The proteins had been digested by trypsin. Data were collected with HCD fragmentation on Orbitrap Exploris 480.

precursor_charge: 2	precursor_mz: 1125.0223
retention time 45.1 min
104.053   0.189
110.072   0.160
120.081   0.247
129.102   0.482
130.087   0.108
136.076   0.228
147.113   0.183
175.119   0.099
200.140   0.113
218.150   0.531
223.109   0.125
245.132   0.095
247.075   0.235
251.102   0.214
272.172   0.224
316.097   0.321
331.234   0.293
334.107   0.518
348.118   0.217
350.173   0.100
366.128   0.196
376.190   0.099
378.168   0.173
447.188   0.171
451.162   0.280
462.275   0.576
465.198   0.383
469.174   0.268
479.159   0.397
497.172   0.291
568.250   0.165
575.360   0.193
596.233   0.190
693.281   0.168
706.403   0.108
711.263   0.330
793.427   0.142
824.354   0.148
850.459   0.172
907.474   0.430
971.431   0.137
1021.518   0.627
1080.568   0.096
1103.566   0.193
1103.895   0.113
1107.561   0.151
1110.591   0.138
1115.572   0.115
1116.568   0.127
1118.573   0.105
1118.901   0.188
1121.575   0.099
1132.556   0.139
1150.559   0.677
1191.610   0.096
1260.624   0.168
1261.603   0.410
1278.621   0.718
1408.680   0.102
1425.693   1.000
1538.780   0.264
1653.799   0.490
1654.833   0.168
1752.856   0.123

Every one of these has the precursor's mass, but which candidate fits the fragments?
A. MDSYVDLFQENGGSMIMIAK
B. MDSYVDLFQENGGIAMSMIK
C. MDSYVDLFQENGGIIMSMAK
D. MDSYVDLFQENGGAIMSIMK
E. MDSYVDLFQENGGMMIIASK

A, which is MDSYVDLFQENGGSMIMIAK.

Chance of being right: 0.99
Interpreted peaks:
* 147.113 = y1 +K
* 218.150 = y2 +A
* 331.234 = y3 +I
* 462.275 = y4 +M
* 575.360 = y5 +I
* 706.403 = y6 +M
* 793.427 = y7 +S
* 850.459 = y8 +G
* 907.474 = y9 +G
* 1021.518 = y10 +N
* 1150.559 = y11 +E
* 1278.621 = y12 +Q
* 1425.693 = y13 +F
* 1538.780 = y14 +L
* 1653.799 = y15 +D
* 1752.856 = y16 +V
* 247.075 = b2 +MD
* 334.107 = b3 +S
* 497.172 = b4 +Y
* 596.233 = b5 +V
* 711.263 = b6 +D
* 824.354 = b7 +L
* 129.102 = y1-H2O
* 130.087 = y1-NH3
* 200.140 = y2-H2O
* 1132.556 = y11-H2O
* 1261.603 = y12-NH3
* 316.097 = b3-H2O
* 479.159 = b4-H2O
* 469.174 = a4
* 223.109 = internal-SY-CO
* 245.132 = internal-MI
* 251.102 = internal-SY
* 348.118 = internal-DSY-H2O
* 350.173 = internal-SYV
* 366.128 = internal-DSY
* 376.190 = internal-DLF
* 378.168 = internal-YVD
* 465.198 = internal-DSYV
* 104.053 = immonium M
* 120.081 = immonium F
* 136.076 = immonium Y